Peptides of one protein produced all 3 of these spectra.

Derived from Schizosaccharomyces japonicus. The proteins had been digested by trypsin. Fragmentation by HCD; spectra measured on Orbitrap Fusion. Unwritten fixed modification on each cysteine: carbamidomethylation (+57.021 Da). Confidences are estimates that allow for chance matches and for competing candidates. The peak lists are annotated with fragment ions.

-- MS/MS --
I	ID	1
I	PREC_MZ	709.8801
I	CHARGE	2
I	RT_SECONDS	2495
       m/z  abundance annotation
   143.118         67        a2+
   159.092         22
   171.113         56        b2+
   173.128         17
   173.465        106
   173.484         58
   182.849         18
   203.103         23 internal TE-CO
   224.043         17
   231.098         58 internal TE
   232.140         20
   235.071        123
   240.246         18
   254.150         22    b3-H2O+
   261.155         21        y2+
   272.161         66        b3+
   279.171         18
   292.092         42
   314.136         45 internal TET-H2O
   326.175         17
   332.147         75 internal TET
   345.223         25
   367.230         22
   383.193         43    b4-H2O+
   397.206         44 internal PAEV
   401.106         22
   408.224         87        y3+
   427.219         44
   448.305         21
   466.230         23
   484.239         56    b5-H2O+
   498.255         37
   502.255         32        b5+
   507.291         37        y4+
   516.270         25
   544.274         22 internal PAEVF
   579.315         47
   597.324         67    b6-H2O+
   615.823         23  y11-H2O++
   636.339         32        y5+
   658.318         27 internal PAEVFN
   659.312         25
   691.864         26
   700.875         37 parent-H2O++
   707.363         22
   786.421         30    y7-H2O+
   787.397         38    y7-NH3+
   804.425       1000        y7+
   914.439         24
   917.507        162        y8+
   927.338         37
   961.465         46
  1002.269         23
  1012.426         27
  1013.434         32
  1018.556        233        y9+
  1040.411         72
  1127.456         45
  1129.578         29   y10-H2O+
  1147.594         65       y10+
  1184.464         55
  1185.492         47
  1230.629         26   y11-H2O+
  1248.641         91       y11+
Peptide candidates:
* AVTETLPAEVFNK: 99%

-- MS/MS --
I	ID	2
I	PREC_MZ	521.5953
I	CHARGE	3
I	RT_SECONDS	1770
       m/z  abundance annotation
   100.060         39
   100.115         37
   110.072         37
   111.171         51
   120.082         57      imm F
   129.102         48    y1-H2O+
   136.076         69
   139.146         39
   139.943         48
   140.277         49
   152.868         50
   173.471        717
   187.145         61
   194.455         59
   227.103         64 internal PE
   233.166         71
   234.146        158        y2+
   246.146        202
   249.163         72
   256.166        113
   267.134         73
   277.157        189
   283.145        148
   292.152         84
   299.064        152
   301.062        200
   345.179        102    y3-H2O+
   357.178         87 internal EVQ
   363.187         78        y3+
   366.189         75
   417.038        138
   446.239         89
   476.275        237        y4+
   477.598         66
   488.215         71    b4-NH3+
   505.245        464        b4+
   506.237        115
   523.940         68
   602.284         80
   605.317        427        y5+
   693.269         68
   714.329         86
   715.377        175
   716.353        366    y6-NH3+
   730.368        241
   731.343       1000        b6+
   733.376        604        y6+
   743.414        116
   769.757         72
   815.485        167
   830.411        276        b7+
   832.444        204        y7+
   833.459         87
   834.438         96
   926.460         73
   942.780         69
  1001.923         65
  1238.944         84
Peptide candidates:
* KFNDPEVQEIESK: 99%

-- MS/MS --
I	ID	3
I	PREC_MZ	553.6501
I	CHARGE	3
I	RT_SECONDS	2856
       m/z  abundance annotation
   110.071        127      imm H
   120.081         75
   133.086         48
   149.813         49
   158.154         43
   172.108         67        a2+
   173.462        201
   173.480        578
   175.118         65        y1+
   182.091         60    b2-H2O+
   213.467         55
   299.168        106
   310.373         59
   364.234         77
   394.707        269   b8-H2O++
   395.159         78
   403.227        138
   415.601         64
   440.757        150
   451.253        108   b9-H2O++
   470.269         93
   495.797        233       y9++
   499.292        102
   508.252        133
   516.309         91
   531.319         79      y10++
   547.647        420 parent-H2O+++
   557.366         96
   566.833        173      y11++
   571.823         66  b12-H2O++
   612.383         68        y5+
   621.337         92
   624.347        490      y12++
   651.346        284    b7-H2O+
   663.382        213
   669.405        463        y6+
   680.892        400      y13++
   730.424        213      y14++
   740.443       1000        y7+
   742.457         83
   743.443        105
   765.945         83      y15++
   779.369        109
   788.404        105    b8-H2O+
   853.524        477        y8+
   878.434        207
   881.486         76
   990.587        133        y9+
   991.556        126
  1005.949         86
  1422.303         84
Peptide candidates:
* QAVLDAAHIAGLNPLR: 99%

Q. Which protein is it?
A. Heat shock protein Pss1 (pss1, B6K708).

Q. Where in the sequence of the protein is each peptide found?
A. KFNDPEVQEIESK (78-90), QAVLDAAHIAGLNPLR (158-173), AVTETLPAEVFNK (546-558).

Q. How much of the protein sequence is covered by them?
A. The peptides include 42 of the 727 residues of the protein (6%).